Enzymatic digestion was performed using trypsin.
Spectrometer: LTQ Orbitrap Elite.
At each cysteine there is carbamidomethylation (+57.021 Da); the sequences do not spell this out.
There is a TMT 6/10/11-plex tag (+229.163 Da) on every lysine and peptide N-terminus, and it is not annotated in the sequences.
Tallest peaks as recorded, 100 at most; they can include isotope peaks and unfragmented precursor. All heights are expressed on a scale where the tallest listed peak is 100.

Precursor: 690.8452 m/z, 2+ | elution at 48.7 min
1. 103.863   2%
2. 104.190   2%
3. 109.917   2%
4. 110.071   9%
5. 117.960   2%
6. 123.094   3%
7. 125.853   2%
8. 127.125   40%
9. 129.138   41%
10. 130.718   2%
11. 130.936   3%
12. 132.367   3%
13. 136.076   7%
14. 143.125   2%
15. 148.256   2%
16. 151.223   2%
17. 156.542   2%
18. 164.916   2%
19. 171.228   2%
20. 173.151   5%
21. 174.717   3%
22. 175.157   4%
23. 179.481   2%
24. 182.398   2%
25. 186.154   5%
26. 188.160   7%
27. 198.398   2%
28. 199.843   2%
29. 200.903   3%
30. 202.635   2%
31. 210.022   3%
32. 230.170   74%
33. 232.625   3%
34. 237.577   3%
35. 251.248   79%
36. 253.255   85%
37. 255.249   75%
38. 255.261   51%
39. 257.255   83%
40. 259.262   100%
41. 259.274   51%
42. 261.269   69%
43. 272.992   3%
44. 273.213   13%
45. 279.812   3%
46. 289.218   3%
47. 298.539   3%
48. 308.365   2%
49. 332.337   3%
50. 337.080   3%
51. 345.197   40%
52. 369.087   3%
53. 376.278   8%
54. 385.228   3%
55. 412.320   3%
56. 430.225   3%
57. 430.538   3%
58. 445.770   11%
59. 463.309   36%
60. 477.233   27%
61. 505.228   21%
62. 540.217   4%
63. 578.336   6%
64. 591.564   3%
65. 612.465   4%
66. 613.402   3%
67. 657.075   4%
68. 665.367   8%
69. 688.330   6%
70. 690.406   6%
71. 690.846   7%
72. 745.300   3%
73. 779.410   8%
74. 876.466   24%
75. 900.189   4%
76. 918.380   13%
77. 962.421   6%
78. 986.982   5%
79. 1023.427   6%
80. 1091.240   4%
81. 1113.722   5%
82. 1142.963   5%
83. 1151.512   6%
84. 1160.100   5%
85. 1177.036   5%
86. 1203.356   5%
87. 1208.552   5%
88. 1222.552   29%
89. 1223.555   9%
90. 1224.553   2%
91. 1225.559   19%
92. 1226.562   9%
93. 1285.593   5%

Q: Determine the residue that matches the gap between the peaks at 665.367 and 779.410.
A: Here the gap is 114.043, a match for asparagine (N) with its residue mass of 114.043.

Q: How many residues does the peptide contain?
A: 8 residues.

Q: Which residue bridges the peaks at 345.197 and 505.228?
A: It works out to 160.031, which fits cysteine (C) with carbamidomethylation (residue mass 160.031).

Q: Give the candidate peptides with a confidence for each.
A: DCPNSDSK
Assignment confidence: 99%

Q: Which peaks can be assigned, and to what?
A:
m/z 376.278: y1
m/z 463.309: y2
m/z 578.336: y3
m/z 665.367: y4
m/z 779.410: y5
m/z 876.466: y6
m/z 345.197: b1
m/z 505.228: b2
m/z 918.380: b6
m/z 430.225: y6-NH3^2
m/z 477.233: a2
m/z 690.846: parent^2
m/z 230.170: cleaved tag
m/z 127.125: reporter
m/z 129.138: reporter

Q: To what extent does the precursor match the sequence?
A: We calculate m/z 690.8451, so the error is +0.1 ppm.

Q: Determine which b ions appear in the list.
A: b1, b2 and b6.

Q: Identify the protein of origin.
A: RNA helicase (MGAL_10B017427, A0A8B6CE51), residues 226 to 233 (not unique: other genes encoding it, 1).

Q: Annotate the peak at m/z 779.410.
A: What appears at m/z 779.410 is y5, namely the last 5 residues (NSDSK), charge 1+.